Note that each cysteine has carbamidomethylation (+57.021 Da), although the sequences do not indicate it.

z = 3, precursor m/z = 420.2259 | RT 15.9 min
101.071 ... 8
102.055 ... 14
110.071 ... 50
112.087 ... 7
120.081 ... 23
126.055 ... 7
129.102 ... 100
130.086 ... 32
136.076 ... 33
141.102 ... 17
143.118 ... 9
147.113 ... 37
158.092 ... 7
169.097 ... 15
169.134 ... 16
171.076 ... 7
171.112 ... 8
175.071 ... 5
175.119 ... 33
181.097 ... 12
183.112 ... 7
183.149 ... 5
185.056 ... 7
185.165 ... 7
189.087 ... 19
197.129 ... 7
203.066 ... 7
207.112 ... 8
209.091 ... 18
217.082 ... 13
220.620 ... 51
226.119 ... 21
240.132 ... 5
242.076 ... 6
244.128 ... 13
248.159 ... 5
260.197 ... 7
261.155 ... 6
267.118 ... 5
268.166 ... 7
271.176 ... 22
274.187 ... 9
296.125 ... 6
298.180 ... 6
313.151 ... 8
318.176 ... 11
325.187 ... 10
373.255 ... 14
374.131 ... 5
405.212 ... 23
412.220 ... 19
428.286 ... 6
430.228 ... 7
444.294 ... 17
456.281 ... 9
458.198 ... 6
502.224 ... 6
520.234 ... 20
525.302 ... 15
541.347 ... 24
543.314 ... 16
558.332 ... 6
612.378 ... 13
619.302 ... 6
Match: DKVLSPVDSGNK [high]
PTMs: none | Molecular formula: C53H91N15O20 | Mass error: -0.5 ppm | Explained intensity: 35% | Bonds covered: 9 of 11 | Observed mass: 1257.656 Da | Order taken from the database: D1-K2, V3-L4
Annotated peaks:
129.10 y1-H2O
130.09 y1-NH3
147.11 y1
226.12 b2-H2O
244.13 b2
261.16 y2
318.18 y3
325.19 b3-H2O
374.13 int(DSGN)
405.21 y4
428.29 a4
456.28 b4
502.22 y5-H2O
520.23 y5
525.30 b5-H2O
543.31 b5
619.30 y6

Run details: The protease used was trypsin. Instrument: Q Exactive HF, HCD.